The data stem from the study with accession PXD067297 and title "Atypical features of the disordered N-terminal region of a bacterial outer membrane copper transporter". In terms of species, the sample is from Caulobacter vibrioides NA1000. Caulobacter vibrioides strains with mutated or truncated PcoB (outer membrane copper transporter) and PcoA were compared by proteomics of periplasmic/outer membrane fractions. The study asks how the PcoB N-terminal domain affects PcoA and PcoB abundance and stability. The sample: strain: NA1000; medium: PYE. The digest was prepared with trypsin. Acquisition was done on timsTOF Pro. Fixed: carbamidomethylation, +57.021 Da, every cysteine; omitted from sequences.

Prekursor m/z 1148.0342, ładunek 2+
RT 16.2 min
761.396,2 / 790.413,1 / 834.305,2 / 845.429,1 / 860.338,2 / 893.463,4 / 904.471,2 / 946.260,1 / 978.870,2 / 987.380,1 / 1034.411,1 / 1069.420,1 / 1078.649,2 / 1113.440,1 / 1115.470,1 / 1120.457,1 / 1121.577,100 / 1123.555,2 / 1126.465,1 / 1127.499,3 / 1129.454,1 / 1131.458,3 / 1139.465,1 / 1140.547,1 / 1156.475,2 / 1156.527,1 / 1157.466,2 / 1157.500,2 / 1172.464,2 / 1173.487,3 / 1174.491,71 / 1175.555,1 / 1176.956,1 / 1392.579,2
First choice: unidentified
Observed mass: 2294.054 Da